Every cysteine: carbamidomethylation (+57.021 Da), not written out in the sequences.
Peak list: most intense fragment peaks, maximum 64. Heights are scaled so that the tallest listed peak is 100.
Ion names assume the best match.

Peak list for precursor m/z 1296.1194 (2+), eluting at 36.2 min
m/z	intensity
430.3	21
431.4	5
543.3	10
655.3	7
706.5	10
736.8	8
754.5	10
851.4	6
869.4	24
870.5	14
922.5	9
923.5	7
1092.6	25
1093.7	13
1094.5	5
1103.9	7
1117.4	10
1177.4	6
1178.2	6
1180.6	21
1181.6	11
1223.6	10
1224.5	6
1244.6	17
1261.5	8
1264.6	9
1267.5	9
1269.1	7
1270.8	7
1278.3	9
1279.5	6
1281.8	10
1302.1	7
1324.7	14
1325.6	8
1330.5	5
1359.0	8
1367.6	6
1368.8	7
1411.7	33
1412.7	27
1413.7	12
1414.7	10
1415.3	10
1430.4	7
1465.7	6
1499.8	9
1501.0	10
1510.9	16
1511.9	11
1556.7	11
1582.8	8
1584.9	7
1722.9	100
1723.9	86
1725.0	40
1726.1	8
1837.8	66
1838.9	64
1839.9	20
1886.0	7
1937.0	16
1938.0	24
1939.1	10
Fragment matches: y4 (430.3), y5 (543.3), y6 (706.5), y8 (922.5), y10 (1092.6), y11 (1223.6), y12 (1324.7), y13 (1411.7), y14 (1510.9), y16 (1722.9), y17 (1837.8), y18 (1937.0), b5 (655.3), b6 (754.5), b7 (869.4), b10 (1180.6), b12 (1368.8), b13 (1499.8), b14 (1556.7), b17 (1886.0), b7-H2O (851.4), y4 isotope (431.4), b7 isotope (870.5), y10 isotope (1093.7), b10 isotope (1181.6), y11 isotope (1224.5), y12 isotope (1325.6), y13 isotope (1412.7), y14 isotope (1511.9), y16 isotope (1723.9), y17 isotope (1838.9)
Peptide matches:
#1 YSYQIVDPDVSTMGLTDYLPGTR - confident
Calculated mass: 2590.2261 Da
Protein's organism: Eubacterium limosum

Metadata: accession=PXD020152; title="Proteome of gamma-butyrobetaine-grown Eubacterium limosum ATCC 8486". The sample material stems from Eubacterium limosum. Experimental condition: strain: ATCC 8486; genome: CP019962.1; material: cells; treatment: gamma-butyrobetaine as growth substrate; dose: 50 mM; medium: defined anaerobic low salt medium. Digested with trypsin. The instrument used was Orbitrap Fusion. Expect fragment mass errors of up to 0.5 m/z.